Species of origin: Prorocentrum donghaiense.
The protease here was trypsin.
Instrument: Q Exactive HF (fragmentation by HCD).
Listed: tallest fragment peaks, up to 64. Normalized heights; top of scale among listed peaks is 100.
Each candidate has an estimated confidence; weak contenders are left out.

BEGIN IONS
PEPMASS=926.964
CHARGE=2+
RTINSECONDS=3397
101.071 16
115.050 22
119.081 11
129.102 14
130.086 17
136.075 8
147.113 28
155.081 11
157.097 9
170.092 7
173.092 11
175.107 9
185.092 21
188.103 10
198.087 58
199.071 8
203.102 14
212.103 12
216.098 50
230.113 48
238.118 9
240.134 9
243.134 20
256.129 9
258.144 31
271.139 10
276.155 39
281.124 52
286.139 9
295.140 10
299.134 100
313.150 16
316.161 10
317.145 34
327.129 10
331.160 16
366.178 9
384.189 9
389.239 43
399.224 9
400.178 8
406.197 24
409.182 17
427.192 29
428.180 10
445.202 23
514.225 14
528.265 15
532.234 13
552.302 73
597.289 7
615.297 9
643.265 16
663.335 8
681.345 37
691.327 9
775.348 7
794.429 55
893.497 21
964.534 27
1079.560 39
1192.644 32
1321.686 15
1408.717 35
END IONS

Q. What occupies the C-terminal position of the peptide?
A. It is lysine (K).

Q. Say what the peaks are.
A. immonium Q at 101.071; b1 at 115.050; y1-H2O at 129.102; y1-NH3 at 130.086; immonium Y at 136.075; y1 at 147.113; int(TT-CO) at 175.107; int(TT-H2O) at 185.092; a2 at 188.103; b2-H2O at 198.087; int(TT) at 203.102; int(TQ-H2O) at 212.103; b2 at 216.098; int(TQ) at 230.113; int(EL) at 243.134; y2-H2O at 258.144; y2 at 276.155; int(DAV) at 286.139; b3-H2O at 299.134; int(TTQ-H2O) at 313.150; b3 at 317.145; int(TTQ) at 331.160; y3 at 389.239; int(LDAV) at 399.224; int(LEY) at 406.197; b4-H2O at 427.192; b4-NH3 at 428.180; b4 at 445.202; b5-H2O at 514.225; b5 at 532.234; y4 at 552.302; b6-H2O at 643.265; y5-H2O at 663.335; y5 at 681.345; y6 at 794.429; y7 at 893.497; y8 at 964.534; y9 at 1079.560; y10 at 1192.644; y11 at 1321.686; y12 at 1408.717

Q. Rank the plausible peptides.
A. [Carbamyl]-ATTQSELDAVLEYLEK - 85%; or anything else - 15%

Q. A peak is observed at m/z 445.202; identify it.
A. You are looking at b4 at m/z 445.202, which corresponds to the first 4 residues (ATTQ), charge 1+.

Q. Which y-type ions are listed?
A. y1, y2, y3, y4, y5, y6, y7, y8, y9, y10, y11 and y12.